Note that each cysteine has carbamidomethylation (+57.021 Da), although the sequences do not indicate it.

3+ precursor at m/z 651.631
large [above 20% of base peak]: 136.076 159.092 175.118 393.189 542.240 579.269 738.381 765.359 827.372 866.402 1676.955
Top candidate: AFHGEVEGPYTWWSMR (good)
Elemental formula: C91H121N23O24S
Calculated monoisotopic mass: 1951.8676 Da
Explained intensity: 78%
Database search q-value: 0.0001
Stretches of unproven order: A1-E5, V6-G8, P9-Y10, S14-M15
Ions assigned: imm(Y) = 136.076; imm(W) = 159.092; y1+ = 175.118; y3+ = 393.189; b5+ = 542.240; y4+ = 579.269; y5+ = 765.359; b8+ = 827.372; y6+ = 866.402

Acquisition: Biological source: Microbacterium sp. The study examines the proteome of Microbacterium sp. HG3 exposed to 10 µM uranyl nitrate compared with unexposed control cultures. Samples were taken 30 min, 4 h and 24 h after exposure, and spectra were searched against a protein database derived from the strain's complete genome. Proteins were proteolysed with trypsin. The mass spectrometer used for acquisition was Q Exactive HF.